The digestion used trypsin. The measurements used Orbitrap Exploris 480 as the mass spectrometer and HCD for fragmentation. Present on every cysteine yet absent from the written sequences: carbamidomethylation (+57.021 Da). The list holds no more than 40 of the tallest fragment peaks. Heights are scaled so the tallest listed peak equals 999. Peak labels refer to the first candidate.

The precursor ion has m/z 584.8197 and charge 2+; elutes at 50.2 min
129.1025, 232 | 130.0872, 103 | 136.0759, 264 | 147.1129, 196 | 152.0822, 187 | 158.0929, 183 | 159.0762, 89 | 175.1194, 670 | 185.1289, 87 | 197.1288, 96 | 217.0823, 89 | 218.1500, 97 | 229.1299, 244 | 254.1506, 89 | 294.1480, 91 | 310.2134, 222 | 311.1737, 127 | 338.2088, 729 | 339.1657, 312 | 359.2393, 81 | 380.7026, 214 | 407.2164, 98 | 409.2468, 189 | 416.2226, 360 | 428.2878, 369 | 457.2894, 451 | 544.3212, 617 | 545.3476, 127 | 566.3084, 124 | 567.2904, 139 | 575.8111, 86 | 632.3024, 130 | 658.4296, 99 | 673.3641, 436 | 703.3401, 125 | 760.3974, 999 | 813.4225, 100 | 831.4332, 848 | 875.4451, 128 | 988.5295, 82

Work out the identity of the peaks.
760.40 [y7], 831.43 [y8], 338.21 [b3], 544.32 [y5], 457.29 [y4], 673.36 [y6], 416.22 [y8++], 129.10 [y1-H2O], 310.21 [a3], 380.70 [y7++], 147.11 [y1], 409.25 [b4], 130.09 [y1-NH3], 813.42 [y8-H2O], 407.22 [y8-H2O++], 197.13 [a2], 217.08 [int(SE)], 159.08 [int(AS)], 185.13 [int(IA)], 575.81 [precursor-H2O++]

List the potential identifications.
#1 (pyro)-QLIASESPGRK	firm, 99%

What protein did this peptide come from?
Peptidoglycan recognition protein (Q9XTN0), residues 165 to 175.

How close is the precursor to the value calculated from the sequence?
The computed m/z is 584.8197; the error is therefore +0.1 ppm.

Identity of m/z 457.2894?
That's y4 at m/z 457.2894, in other words the last 4 residues (PGRK), charge 1+.

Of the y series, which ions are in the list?
y1, y4, y5, y6, y7 and y8.